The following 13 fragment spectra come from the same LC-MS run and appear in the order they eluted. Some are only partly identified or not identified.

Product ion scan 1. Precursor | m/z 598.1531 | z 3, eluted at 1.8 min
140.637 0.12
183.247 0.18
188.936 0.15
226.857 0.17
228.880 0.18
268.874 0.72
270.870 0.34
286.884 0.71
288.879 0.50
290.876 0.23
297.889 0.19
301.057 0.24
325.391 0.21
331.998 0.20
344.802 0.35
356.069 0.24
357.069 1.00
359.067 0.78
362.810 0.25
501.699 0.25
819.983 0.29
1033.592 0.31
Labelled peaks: none
Peptide call: none found

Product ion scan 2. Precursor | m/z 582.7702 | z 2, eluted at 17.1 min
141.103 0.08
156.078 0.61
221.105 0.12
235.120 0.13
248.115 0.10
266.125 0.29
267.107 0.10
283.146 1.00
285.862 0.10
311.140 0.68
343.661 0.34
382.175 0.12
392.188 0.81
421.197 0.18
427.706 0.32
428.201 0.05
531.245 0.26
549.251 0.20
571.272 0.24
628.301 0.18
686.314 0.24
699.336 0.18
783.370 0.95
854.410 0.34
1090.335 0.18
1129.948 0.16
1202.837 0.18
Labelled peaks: none
Peptide call: no reliable match

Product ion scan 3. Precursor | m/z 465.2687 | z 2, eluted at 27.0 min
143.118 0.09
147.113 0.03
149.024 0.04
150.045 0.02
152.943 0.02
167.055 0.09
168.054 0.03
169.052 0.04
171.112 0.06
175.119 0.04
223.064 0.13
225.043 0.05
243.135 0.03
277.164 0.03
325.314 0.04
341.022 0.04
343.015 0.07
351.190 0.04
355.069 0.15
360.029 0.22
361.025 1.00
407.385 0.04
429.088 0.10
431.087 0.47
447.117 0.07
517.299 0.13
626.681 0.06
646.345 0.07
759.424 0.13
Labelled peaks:
  147.113 y1
  517.299 y4
  646.345 y5
  759.424 y6
  171.112 b2
  143.118 a2
Peptide call: AVIEIQEK
ID confidence: moderate

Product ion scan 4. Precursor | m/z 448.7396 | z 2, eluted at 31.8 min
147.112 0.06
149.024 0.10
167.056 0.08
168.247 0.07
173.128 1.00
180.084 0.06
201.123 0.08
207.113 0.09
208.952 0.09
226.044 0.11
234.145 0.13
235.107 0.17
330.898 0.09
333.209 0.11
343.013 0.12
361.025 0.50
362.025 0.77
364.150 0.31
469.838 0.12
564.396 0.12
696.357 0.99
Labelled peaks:
  147.112 y1
  234.145 y2
  333.209 y3
  696.357 y6
  201.123 b2
  173.128 a2
  207.113 SF-CO internal
  235.107 SF internal
  364.150 SFE internal
Peptide call: SISFEVSK
ID confidence: strong
Matched intensity: 57%
Residues whose order the peaks leave open: S1-I2, S3-E5

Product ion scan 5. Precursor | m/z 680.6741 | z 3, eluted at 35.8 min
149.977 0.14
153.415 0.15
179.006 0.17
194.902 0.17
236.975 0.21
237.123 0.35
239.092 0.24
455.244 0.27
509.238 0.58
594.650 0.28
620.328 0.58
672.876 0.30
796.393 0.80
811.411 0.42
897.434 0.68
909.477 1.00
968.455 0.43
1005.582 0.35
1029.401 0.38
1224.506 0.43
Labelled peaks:
  509.238 y5
  897.434 y9
  796.393 b8
  909.477 b9
  455.244 b9(2+)
Peptide call: GVTTHTQALYASTSISSGMK
ID confidence: strong
Matched intensity: 42%
Residues whose order the peaks leave open: G1-A8, Y10-A11, S12-I15, S16-K20

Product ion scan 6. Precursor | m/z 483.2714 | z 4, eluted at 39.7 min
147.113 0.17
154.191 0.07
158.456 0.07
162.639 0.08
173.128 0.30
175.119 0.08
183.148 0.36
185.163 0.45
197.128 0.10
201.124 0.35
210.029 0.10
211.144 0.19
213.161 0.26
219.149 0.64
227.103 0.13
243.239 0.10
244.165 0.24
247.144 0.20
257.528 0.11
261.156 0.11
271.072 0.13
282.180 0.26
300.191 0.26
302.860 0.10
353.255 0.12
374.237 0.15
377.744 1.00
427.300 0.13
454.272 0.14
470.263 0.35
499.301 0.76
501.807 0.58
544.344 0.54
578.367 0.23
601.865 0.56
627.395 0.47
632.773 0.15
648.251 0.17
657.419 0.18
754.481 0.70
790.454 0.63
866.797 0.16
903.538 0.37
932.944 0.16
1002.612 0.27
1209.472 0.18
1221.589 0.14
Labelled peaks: none
Peptide call: unidentified
Part of the spectrum fits: FVTVVIYKPVQR [z=3] - y1 175.119, b2 247.144, y4 499.301, y5 627.395, y6 790.454, y7 903.538, y8 1002.612

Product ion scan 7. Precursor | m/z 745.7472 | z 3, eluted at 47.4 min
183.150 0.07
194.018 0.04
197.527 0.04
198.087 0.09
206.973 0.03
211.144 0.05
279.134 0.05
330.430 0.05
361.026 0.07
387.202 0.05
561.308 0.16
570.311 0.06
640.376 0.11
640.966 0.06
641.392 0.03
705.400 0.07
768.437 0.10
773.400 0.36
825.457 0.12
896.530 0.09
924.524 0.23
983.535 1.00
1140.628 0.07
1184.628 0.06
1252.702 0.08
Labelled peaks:
  773.400 y6
  387.202 y6(2+)
  983.535 y8
  640.376 b5
  768.437 b6
  825.457 b7
  924.524 b8
  570.311 b10(2+)
  1252.702 b11
  561.308 b10-H2O(2+)
  896.530 a8
  183.150 LP-CO internal
  211.144 LP internal
Peptide call: REQLLQGVQSLPIPMQIER
ID confidence: strong
Matched intensity: 80%
Residues whose order the peaks leave open: R1-L5, Q9-S10, P12-I13, P14-R19

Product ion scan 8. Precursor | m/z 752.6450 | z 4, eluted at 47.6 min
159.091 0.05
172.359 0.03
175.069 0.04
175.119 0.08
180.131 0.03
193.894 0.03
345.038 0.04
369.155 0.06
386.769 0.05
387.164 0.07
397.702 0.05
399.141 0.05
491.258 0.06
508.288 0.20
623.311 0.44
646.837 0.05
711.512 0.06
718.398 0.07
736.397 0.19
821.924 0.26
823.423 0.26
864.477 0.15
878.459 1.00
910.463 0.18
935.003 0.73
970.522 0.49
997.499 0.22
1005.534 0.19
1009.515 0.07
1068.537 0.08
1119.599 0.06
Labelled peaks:
  175.119 y1
  508.288 y4
  623.311 y5
  736.397 y6
  823.423 y7
  910.463 y8
  997.499 y9
  1068.537 y10
  1009.515 b11
  821.924 b18(2+)
  878.459 b19(2+)
  935.003 b20(2+)
  970.522 b21(2+)
  491.258 y4-NH3
  718.398 y6-H2O
Peptide call: TNTGHSLGVAALAAHPSGIIAASSSIDSFVR
ID confidence: strong
Matched intensity: 81%
Residues whose order the peaks leave open: T1-A11, L12-G18, S28-V30

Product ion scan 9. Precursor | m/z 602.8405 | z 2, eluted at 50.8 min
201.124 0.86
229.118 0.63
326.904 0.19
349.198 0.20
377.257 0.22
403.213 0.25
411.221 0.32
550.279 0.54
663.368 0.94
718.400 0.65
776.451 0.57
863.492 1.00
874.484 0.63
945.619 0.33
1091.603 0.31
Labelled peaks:
  403.213 y3
  550.279 y4
  663.368 y5
  776.451 y6
  863.492 y7
  1091.603 y9
  229.118 b2
  411.221 b4-H2O
  201.124 a2
Peptide call: LDLSIIFMPR
ID confidence: very strong
Matched intensity: 71%
Residues whose order the peaks leave open: M8-R10

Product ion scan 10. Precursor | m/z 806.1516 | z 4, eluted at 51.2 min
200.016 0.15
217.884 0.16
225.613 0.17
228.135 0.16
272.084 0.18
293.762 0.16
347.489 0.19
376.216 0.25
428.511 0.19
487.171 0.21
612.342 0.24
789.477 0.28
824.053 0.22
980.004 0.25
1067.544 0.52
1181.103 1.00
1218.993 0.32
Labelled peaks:
  376.216 y4
  612.342 y6
  1067.544 y19(2+)
  1181.103 y21(2+)
  980.004 y17-NH3(2+)
  272.084 b3-H2O
  228.135 IN internal
Peptide call: DSSSGGGSIINISATLHYTASWYQIHVSAAK
ID confidence: weak

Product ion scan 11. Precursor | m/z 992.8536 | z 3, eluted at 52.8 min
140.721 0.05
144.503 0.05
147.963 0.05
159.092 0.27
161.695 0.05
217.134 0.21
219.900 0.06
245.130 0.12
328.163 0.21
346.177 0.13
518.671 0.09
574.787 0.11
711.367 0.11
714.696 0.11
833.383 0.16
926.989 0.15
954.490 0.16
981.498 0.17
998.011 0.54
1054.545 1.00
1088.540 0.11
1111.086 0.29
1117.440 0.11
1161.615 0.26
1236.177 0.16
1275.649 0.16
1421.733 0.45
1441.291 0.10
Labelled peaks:
  981.498 y8
  1421.733 y12
  711.367 y12(2+)
  954.490 y17(2+)
  998.011 y18(2+)
  1054.545 y19(2+)
  1111.086 y20(2+)
  1161.615 y21(2+)
  217.134 PF-CO internal
  245.130 PF internal
  328.163 PFT-H2O internal
  346.177 PFT internal
  159.092 imm W
Peptide call: (-17.03)-QLWPFTIISGTAEKPMIVVEYKGEEK
ID confidence: strong
Matched intensity: 72%
Residues whose order the peaks leave open: Q1-F5, G10-K14, P15-V18, V19-K26

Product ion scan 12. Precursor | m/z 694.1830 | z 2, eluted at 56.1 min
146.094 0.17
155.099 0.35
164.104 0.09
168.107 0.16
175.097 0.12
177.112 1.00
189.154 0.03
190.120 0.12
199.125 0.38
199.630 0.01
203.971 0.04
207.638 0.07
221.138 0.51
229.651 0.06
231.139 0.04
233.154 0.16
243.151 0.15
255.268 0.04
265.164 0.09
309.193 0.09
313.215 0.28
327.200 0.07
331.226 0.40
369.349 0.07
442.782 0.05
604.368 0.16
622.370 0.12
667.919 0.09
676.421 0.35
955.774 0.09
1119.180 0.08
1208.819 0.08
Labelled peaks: none
Peptide call: not identified

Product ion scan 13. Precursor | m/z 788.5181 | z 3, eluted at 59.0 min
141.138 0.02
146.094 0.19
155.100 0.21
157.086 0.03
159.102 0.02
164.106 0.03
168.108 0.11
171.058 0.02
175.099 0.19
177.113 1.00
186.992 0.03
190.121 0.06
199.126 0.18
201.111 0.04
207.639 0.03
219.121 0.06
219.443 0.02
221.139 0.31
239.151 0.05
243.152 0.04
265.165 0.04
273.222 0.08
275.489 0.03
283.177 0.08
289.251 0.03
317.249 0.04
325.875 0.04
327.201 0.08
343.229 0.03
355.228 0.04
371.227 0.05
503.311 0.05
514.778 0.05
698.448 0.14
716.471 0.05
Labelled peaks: none
Peptide call: no peptide assigned

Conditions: Species: Arabidopsis thaliana. Digested with trypsin.